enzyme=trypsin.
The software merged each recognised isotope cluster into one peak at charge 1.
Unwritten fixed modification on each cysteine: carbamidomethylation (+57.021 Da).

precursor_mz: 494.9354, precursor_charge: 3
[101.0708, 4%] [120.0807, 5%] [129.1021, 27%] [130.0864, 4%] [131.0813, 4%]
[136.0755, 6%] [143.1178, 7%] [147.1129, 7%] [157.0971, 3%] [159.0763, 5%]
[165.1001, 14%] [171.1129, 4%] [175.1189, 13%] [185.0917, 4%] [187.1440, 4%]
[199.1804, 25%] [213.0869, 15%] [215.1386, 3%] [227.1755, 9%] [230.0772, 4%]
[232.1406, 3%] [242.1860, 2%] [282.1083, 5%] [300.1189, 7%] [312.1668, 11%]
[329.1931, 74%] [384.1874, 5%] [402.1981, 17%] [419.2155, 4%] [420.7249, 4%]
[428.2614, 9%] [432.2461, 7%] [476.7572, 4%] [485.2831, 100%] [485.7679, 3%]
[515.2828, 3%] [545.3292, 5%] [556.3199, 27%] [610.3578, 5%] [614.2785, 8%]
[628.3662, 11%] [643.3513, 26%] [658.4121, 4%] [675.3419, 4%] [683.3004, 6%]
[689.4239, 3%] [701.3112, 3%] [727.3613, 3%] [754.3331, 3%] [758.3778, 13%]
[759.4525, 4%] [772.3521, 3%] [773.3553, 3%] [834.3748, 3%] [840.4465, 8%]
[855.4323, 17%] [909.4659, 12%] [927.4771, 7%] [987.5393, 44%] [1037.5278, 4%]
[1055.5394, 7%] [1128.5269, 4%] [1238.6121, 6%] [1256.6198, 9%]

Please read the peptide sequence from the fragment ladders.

The precursor, m/z 494.9354 with charge state 3+, has neutral mass 1481.784 Da.

y series, reading in from the C-terminus, initial value water plus a proton (19.018):
y1 175.1189: +156.1011 = R
y2 232.1406: +57.0217 = G
y3 329.1931: +97.0525 = P
y4 428.2614: +99.0683 = V
y5 485.2831: +57.0217 = G
y6 556.3199: +71.0368 = A
y7 643.3513: +87.0314 = S
y8 758.3778: +115.0265 = D
y9 855.4323: +97.0545 = P
y? 1128.5269: +273.0946 = a gap (could be S + W, in either order)
y? 1256.6198: +128.0929 = K
End of the y ladder to MH+: 226.17 = perhaps L/I + L/I

b series, reading in from the N-terminus, initial value a proton (1.007):
b2 227.1755: +226.1682 = perhaps L/I + L/I
b? 628.3662: +401.1907 = an unread stretch
b? 840.4465: +212.0803 = a gap (could be D + P, in either order)
b? 927.4771: +87.0306 = S
b? 1055.5394: +128.0623 = a gap (could be Q, or A + G, in either order)

Partial sequence: <gap 226.1682>K<gap 273.0946>PDSAGVPGR.

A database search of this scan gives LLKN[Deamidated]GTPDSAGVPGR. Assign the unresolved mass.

Gap 226.1682 -> LL (226.168)
Gap 273.0946 -> N[Deamidated]GT (273.096)
Whole peptide: calculated 1481.784 Da, measured 1481.784.

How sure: probable, 95%
Annotated peaks:
m/z 129.1021: internal GV-CO
m/z 131.0813: internal GT-CO
m/z 157.0971: internal GV
m/z 159.0763: internal GT
m/z 165.1001: y3++
m/z 175.1189: y1
m/z 185.0917: internal PD-CO
m/z 199.1804: a2
m/z 213.0869: internal PD
m/z 227.1755: b2
m/z 232.1406: y2
m/z 242.1860: internal LK
m/z 282.1083: internal PDS-H2O
m/z 300.1189: internal PDS
m/z 312.1668: y3-NH3
m/z 329.1931: y3
m/z 402.1981: internal KN[Deamidated]GT
m/z 419.2155: y9-H2O++
m/z 420.7249: b8++
m/z 428.2614: y4
m/z 485.2831: y5
m/z 556.3199: y6
m/z 610.3578: b6-H2O
m/z 628.3662: b6
m/z 643.3513: y7
m/z 758.3778: y8
m/z 840.4465: b8
m/z 855.4323: y9
m/z 909.4659: b9-H2O
m/z 927.4771: b9
m/z 1037.5278: b11-H2O
m/z 1055.5394: b11
m/z 1128.5269: y12
m/z 1238.6121: y13-H2O
m/z 1256.6198: y13